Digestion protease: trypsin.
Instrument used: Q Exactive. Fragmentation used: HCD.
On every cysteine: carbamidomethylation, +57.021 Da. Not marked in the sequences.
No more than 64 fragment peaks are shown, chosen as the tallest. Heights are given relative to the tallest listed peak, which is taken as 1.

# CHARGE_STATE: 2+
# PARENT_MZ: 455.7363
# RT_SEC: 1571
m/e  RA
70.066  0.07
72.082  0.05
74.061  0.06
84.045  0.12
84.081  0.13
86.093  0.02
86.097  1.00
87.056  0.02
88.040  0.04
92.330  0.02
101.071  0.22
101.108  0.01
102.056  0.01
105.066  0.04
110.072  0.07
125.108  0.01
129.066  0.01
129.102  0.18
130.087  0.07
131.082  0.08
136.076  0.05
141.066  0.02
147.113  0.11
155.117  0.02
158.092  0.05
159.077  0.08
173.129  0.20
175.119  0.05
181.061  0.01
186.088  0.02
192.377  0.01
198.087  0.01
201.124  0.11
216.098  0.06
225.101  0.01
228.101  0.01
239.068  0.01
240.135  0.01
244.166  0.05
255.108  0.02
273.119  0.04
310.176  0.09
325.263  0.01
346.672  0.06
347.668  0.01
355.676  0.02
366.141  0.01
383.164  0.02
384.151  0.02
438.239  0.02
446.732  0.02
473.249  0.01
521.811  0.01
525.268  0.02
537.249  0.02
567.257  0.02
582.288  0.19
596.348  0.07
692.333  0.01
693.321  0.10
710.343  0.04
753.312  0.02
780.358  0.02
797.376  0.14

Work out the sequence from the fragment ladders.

The uncharged mass of the precursor at m/z 455.7363 (2+) is 909.458 Da.

We read the y series from the C-terminus, starting from water plus a proton (19.018):
y1 147.113: +128.095 = K
y2 310.176: +163.063 = Y
y3 438.239: +128.063 = Q
y4 525.268: +87.029 = S
y5 582.288: +57.020 = G
y6 710.343: +128.055 = Q
y7 797.376: +87.033 = S
Difference between MH+ and the last y ion: 113.09 = L/I

The spectrum matches LSQGSQYK, whose calculated mass is 909.456 Da. These steps cannot tell L from I.

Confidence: firm, 99%
Assignments: 147.11 y1, 310.18 y2, 438.24 y3, 525.27 y4, 582.29 y5, 710.34 y6, 355.68 y6++, 797.38 y7, 201.12 b2, 129.10 y1-H2O, 130.09 y1-NH3, 692.33 y6-H2O, 693.32 y6-NH3, 346.67 y6-H2O++, 780.36 y7-NH3, 173.13 a2, 446.73 prec-H2O++, 158.09 internal-QG-CO, 186.09 internal-QG, 198.09 internal-SQ-H2O, 216.10 internal-SQ, 255.11 internal-SQG-H2O, 273.12 internal-SQG, 84.05 Imm-Q-NH3, 84.08 Imm-K-NH3, 86.10 Imm-L/I, 101.07 Imm-Q, 101.11 Imm-K, 136.08 Imm-Y